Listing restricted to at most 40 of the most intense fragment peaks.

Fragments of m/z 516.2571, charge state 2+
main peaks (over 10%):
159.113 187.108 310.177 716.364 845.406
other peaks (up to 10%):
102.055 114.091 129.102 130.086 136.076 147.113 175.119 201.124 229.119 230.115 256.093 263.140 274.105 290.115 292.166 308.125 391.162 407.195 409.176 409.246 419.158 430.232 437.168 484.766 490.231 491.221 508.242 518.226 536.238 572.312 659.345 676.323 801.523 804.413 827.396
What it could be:
* SVEGSYVYK (confidence 99%)
Intensity explained: 83% | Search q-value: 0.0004 | Precursor neutral mass: 1030.500 Da | Order not fixed by the main ion series: S1-V2
Peak identities: 102.055 -> E immonium, 129.102 -> y1-H2O, 130.086 -> y1-NH3, 136.076 -> Y immonium, 147.113 -> y1, 159.113 -> a2, 187.108 -> b2, 201.124 -> internal-VE-CO, 229.119 -> internal-VE, 256.093 -> internal-EGS-H2O, 263.140 -> internal-YV, 274.105 -> internal-EGS, 290.115 -> internal-GSY-H2O, 292.166 -> y2-H2O, 308.125 -> internal-GSY, 310.177 -> y2, 407.195 -> internal-GSYV, 409.246 -> y3, 437.168 -> internal-EGSY, 572.312 -> y4, 659.345 -> y5, 716.364 -> y6, 827.396 -> y7-H2O, 845.406 -> y7

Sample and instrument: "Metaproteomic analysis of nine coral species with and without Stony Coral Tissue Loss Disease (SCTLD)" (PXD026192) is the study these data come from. Coral skeleton with tissue was lysed in 5% SDS by brushing and tip sonication, then reduced (DTT), alkylated (CAA) and trypsin-digested on micro S-traps; label-free bottom-up LC-MS/MS on an Orbitrap Fusion Lumos. Recorded for this sample: organism: Pseudodiploria strigosa; material: coral nubbin (tissue with skeleton). Digested with trypsin. Acquired on Orbitrap Fusion Lumos.